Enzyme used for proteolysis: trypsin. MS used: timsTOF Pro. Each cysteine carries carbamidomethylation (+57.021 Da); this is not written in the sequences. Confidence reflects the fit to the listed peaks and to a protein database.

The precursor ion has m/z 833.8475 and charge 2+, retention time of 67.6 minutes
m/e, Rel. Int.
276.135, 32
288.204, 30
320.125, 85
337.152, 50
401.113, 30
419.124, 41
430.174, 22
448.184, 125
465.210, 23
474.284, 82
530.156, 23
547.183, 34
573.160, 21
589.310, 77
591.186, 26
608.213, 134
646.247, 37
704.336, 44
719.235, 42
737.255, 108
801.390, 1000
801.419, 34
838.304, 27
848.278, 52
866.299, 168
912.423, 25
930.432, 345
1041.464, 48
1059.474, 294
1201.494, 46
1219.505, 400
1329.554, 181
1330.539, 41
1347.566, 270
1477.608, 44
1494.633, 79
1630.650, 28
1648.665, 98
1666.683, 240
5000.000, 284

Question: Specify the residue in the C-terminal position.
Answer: R = arginine.

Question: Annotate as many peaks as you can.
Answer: y2 +LR 288.204, y3 +W 474.284, y4 +D 589.310, y5 +D 704.336, y6 +P 801.390, y7 +E 930.432, y8 +E 1059.474, y9 +C 1219.505, y10 +Q 1347.566, y11 +F 1494.633, b3 +DGF 320.125, b4 +Q 448.184, b5 +C 608.213, b6 +E 737.255, b7 +E 866.299, y7-H2O 912.423, y8-H2O 1041.464, y9-H2O 1201.494, y10-H2O 1329.554, y10-NH3 1330.539, y11-NH3 1477.608, b4-H2O 430.174, b5-NH3 591.186, a7 838.304, p 1666.683, int FQ 276.135, int CEE-H2O 401.113, int CEE 419.124, int QCEE 547.183

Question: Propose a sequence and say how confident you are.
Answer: DGFQCEEPDDWLR
Reliability: secure
Competing matches: -

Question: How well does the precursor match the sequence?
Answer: Theoretical m/z 833.8437; mass error +4.5 ppm.

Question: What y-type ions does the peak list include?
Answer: y2, y3, y4, y5, y6, y7, y8, y9, y10 and y11.

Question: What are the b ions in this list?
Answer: b3, b4, b5, b6 and b7.